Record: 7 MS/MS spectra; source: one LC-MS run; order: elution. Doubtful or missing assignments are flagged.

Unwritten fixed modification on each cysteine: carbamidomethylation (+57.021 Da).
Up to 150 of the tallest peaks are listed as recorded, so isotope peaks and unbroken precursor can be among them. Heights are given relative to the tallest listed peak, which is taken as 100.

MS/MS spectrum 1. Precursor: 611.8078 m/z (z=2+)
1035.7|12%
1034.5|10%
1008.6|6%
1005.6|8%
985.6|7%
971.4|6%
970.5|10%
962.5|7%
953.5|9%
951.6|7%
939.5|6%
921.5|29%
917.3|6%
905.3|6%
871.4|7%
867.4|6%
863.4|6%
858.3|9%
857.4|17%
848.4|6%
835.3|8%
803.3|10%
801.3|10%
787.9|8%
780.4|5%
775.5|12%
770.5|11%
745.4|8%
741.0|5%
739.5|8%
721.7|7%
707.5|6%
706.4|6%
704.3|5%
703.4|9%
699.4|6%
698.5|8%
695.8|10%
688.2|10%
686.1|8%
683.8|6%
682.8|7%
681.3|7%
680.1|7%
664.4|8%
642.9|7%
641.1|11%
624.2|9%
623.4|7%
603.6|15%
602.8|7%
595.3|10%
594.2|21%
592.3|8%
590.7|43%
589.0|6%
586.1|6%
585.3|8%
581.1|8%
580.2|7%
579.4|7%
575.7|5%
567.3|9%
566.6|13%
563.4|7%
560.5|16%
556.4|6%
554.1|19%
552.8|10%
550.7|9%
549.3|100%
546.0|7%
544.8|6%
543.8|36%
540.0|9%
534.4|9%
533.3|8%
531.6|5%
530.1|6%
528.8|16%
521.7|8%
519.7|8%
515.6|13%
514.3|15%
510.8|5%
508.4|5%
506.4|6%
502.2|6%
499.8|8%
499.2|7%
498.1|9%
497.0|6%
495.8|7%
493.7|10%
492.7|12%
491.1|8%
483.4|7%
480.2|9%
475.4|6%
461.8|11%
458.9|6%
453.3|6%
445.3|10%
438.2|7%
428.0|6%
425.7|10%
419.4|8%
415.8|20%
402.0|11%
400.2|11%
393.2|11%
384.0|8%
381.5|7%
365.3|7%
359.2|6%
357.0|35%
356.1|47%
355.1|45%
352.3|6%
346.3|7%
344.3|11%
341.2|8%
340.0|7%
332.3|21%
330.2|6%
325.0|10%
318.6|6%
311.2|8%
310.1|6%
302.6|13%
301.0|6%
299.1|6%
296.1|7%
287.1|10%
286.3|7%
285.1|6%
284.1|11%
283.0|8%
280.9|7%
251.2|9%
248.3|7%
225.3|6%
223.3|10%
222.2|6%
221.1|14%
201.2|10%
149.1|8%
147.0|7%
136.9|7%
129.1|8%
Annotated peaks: no assignments
Likeliest peptide: none found
Precursor neutral mass: 1221.601 Da

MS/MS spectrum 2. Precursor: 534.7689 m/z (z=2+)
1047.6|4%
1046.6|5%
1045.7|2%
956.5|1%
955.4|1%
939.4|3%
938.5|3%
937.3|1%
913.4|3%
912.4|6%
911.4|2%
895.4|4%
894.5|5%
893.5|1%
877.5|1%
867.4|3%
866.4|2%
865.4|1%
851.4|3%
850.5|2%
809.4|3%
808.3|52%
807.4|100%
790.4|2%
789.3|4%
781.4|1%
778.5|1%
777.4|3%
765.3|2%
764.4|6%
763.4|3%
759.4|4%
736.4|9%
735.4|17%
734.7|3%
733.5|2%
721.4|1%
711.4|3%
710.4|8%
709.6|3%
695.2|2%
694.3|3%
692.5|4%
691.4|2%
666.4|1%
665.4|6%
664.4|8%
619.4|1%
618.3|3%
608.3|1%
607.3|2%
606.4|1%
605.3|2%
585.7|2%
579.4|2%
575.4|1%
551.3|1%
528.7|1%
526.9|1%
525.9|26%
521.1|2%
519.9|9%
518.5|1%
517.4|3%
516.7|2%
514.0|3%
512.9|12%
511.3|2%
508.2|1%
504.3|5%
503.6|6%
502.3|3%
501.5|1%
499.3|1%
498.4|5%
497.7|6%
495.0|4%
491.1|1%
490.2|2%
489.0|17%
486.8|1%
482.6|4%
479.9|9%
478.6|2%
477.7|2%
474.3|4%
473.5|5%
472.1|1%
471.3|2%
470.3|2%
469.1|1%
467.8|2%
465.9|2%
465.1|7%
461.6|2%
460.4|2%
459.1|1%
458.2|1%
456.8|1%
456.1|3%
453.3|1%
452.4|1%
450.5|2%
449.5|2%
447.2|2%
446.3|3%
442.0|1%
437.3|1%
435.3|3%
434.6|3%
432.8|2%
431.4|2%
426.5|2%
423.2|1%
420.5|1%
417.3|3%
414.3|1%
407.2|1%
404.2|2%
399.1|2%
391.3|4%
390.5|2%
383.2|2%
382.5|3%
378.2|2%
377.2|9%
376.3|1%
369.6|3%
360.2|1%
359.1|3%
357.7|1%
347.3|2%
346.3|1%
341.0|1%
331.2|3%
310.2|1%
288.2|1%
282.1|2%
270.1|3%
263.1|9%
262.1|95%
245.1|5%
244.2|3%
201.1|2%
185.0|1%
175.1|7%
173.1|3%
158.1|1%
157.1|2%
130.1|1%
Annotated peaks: {"175.1": "y1+", "262.1": "y2+", "377.2": "y3+", "331.2": "b3+", "579.4": "b5+", "807.4": "b7+", "894.5": "b8+", "245.1": "y2-NH3+", "359.1": "y3-H2O+", "789.3": "b7-H2O+", "664.4": "a6+", "866.4": "a8+", "525.9": "parent-H2O++", "378.2": "y3+ 13C", "808.3": "b7+ 13C", "895.4": "b8+ 13C"}
Likeliest peptide: KDSTFIDSR
Confidence: 0.25
Other possibilities: SSSIFGDSLR 0.20
More than one peptide fits the precursor and some of the fragments.
Precursor neutral mass: 1067.523 Da

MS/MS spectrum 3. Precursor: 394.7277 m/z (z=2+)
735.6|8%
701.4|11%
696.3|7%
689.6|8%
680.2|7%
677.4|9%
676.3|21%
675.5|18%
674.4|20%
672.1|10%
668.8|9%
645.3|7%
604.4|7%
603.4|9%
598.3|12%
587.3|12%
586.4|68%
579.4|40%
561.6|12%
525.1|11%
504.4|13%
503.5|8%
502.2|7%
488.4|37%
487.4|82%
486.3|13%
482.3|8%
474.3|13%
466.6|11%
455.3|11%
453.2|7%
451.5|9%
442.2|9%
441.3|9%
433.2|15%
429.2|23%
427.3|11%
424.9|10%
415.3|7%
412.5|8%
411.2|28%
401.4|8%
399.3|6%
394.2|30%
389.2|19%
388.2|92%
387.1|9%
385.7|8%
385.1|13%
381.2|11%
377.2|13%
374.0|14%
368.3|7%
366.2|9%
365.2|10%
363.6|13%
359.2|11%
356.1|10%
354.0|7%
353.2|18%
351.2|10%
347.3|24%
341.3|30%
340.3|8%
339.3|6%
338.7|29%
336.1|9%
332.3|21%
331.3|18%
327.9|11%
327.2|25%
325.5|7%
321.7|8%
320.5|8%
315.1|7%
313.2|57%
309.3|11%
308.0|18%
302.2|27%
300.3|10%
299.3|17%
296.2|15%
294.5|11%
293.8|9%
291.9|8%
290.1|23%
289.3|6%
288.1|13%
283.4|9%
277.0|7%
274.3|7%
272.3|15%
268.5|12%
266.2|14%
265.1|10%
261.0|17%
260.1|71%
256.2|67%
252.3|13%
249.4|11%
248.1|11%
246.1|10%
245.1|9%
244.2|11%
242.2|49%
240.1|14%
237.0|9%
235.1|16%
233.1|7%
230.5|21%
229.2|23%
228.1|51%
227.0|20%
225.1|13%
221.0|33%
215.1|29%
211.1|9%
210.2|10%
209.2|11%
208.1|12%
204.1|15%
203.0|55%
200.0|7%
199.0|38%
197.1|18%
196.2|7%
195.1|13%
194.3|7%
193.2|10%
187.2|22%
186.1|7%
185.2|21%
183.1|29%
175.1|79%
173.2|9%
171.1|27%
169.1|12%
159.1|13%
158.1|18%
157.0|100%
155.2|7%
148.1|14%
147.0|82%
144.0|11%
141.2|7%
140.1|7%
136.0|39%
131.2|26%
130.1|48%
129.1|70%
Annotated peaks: {"147.0": "y1+", "260.1": "y2+", "331.3": "y3+", "388.2": "y4+", "487.4": "y5+", "586.4": "y6+", "701.4": "y7+", "203.0": "b2+", "302.2": "b3+", "129.1": "y1-H2O+", "242.2": "y2-H2O+", "313.2": "y3-H2O+", "175.1": "a2+", "385.7": "parent-H2O++", "389.2": "y4+ 13C", "488.4": "y5+ 13C", "587.3": "y6+ 13C"}
Likeliest peptide: SDVVGALK
Confidence: 0.90
Bonds covered: 7 of 7
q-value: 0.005
Precursor neutral mass: 787.441 Da

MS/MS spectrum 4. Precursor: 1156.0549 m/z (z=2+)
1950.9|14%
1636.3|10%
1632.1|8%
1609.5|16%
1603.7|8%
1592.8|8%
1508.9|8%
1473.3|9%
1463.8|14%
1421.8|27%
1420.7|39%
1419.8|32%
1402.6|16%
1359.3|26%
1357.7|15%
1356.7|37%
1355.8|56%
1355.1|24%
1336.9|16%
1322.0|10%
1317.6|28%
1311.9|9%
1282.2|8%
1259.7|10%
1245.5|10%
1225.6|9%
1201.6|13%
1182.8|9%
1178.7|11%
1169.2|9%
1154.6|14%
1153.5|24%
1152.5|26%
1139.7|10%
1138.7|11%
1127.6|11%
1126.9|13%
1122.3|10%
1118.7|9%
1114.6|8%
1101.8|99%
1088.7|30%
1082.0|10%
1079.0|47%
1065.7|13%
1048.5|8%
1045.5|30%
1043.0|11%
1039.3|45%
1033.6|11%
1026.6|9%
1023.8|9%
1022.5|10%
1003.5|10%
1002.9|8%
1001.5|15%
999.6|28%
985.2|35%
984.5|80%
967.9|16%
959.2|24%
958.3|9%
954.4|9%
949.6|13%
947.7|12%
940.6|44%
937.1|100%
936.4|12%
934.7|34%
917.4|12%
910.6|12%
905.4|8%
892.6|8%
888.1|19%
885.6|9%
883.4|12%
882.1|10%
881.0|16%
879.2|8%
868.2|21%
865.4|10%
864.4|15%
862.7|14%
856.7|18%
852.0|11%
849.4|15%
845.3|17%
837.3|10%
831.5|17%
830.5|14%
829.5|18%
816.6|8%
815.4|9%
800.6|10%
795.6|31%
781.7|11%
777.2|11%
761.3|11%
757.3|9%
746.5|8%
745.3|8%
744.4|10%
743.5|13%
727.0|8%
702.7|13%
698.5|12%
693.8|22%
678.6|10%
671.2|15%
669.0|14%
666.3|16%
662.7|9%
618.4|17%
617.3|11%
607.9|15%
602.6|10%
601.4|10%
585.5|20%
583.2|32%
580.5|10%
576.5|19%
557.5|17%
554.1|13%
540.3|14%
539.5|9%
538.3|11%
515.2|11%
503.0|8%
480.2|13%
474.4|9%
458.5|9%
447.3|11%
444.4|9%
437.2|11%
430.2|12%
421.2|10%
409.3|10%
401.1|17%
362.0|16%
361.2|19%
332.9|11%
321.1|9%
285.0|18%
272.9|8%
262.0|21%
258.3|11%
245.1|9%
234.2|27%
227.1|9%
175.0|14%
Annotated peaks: {"175.0": "y1+", "409.3": "y3+", "538.3": "y4+", "666.3": "y5+", "1065.7": "y9+", "1152.5": "y10+", "1419.8": "y13+", "1950.9": "y19+", "262.0": "b2+", "361.2": "b3+", "617.3": "b6+", "761.3": "y6-H2O+", "1048.5": "y9-NH3+", "795.6": "y15-H2O++", "245.1": "b2-NH3+", "401.1": "b4-NH3+", "234.2": "a2+", "864.4": "a9+", "1153.5": "y10+ 13C"}
Likeliest peptide: NFVGQASTSPGISGQTIQESM[+15.9949]R
Confidence: 0.90
Bonds covered: 10 of 21
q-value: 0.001
Precursor neutral mass: 2310.095 Da

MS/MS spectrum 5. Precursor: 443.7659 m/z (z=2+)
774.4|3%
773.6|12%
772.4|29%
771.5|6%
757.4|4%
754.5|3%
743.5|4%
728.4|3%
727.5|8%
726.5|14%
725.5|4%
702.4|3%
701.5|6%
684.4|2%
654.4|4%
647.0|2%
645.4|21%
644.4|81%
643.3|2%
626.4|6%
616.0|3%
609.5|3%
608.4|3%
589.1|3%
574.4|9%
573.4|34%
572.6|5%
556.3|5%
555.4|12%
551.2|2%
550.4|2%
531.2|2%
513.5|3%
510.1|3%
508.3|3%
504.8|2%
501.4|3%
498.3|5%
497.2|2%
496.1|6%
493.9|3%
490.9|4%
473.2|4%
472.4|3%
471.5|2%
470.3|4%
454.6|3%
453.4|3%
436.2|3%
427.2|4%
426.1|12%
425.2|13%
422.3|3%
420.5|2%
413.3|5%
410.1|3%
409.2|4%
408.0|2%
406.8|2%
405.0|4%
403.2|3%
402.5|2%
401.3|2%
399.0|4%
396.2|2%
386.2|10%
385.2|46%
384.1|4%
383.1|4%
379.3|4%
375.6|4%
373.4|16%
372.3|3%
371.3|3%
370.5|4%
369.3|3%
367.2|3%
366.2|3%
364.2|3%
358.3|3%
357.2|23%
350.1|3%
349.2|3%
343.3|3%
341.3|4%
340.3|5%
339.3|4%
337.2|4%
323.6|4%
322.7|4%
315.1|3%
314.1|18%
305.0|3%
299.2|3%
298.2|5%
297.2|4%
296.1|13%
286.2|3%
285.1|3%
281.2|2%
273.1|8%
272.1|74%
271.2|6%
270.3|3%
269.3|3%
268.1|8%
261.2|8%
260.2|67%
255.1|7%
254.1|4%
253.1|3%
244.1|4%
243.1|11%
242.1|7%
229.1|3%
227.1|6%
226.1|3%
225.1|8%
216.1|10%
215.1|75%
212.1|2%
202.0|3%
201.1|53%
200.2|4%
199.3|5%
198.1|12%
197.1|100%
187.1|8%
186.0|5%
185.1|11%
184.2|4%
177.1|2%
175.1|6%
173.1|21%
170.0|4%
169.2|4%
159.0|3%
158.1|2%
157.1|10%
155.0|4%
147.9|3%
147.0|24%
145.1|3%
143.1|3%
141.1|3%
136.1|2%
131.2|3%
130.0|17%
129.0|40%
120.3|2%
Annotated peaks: {"147.0": "y1+", "260.2": "y2+", "373.4": "y3+", "573.4": "y5+", "644.4": "y6+", "757.4": "y7+", "243.1": "b2+", "314.1": "b3+", "129.0": "y1-H2O+", "555.4": "y5-H2O+", "225.1": "b2-H2O+", "296.1": "b3-H2O+", "425.2": "b4-H2O+", "215.1": "a2+", "574.4": "y5+ 13C", "645.4": "y6+ 13C"}
Likeliest peptide: EIAEAIIK
Confidence: 0.85
Bonds covered: 6 of 7
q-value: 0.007
Precursor neutral mass: 885.517 Da

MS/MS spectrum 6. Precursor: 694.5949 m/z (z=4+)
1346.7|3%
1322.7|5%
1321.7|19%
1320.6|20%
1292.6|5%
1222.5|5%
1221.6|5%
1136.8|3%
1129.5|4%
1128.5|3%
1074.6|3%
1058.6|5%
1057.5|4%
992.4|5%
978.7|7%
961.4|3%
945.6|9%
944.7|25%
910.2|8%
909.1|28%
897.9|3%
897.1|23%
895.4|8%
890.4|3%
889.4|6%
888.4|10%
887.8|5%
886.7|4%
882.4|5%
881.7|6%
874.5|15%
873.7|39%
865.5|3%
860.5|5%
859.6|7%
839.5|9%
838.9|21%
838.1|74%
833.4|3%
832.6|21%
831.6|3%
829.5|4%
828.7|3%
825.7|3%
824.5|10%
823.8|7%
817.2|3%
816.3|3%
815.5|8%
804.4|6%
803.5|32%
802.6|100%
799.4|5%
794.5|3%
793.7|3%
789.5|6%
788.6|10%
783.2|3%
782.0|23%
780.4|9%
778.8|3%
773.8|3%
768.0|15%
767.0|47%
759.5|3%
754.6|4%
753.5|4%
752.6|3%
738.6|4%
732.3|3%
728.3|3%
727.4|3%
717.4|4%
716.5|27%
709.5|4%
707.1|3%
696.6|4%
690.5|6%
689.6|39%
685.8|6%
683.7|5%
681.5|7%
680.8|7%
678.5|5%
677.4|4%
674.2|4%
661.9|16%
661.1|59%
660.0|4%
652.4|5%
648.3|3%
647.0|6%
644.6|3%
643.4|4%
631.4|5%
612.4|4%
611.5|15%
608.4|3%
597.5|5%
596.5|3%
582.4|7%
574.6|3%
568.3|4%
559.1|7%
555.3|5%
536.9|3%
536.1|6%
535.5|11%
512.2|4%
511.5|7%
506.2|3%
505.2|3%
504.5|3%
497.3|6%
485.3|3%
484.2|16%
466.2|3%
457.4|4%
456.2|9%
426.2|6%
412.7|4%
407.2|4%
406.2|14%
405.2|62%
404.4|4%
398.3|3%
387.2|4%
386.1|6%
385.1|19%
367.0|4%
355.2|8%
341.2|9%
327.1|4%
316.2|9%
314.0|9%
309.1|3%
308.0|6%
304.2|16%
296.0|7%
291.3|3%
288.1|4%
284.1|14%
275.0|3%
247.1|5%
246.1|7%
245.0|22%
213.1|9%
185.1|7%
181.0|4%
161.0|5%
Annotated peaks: {"161.0": "y2+", "405.2": "y4+", "888.4": "y9+", "678.5": "b6+", "815.5": "b7+", "1058.6": "b9+", "1221.6": "b10+", "611.5": "b10++", "1320.6": "b11+", "661.1": "b11++", "767.0": "b13++", "802.6": "b14++", "535.5": "b14+++", "838.1": "b15++", "873.7": "b16++", "909.1": "b17++", "944.7": "b18++", "406.2": "y4+ 13C", "816.3": "b7+ 13C", "889.4": "y9+ 13C", "1321.7": "b11+ 13C"}
Likeliest peptide: KAVEIHHGWYVPDAAAAAPSEAVPM[+15.9949]AA
Confidence: 0.99
Bonds covered: 13 of 26
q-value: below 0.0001
Precursor neutral mass: 2774.350 Da

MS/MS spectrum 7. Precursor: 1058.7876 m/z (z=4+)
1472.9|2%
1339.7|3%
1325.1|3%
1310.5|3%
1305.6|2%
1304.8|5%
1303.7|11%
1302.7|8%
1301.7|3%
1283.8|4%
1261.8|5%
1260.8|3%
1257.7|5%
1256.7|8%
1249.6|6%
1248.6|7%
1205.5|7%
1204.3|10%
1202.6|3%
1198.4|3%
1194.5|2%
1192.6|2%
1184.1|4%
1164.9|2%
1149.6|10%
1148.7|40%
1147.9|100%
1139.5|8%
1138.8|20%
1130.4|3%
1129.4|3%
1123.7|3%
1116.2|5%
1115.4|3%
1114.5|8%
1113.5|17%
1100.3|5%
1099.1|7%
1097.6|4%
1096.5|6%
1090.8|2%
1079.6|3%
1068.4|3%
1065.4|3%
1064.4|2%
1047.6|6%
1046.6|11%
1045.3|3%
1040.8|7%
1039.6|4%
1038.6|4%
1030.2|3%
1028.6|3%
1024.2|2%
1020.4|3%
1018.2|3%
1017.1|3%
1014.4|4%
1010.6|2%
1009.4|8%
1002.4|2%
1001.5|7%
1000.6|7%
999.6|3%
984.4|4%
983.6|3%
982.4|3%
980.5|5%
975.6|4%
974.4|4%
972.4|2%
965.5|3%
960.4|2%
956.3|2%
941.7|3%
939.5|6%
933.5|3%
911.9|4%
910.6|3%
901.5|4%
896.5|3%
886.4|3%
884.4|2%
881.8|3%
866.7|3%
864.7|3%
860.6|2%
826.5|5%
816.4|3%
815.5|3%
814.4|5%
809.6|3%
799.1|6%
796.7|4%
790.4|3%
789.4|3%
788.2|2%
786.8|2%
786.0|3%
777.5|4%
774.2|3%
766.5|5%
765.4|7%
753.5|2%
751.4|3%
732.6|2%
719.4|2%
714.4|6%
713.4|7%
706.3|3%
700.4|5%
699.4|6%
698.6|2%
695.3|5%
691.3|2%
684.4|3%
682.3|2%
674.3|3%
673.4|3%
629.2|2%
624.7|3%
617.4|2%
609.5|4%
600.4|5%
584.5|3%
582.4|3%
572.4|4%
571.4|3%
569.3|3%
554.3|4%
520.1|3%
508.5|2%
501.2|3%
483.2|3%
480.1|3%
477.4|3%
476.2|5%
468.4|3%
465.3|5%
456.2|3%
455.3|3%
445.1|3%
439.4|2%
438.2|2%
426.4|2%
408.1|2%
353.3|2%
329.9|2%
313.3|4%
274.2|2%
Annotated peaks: {"476.2": "y4+", "706.3": "y6+", "1046.6": "y9+", "1256.7": "y11+", "1147.9": "y20++", "1204.3": "y21++", "691.3": "b7+", "788.2": "b8+", "1113.5": "b11+", "1138.8": "y20-H2O++", "1009.4": "b21-H2O++", "1047.6": "y9+ 13C", "1114.5": "b11+ 13C", "1257.7": "y11+ 13C"}
Likeliest peptide: NGGFEEGPLVLPGSTTGVLIPPFIEDDHSPLPGWMVESLK
Confidence: 0.90
Bonds covered: 9 of 39
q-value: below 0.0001
Precursor neutral mass: 4231.121 Da

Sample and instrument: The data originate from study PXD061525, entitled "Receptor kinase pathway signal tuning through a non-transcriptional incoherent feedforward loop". Species: Arabidopsis thaliana. The sample: treatment: CLE45 peptide; material: roots; dose: 20 nM; time: 3 h treatment; extract: anti-GFP immunoprecipitate, gel lane 15-250 kDa. Cleaved with trypsin. The data come from Orbitrap Fusion. Fragments were measured at unit resolution, so match them within 0.5 m/z.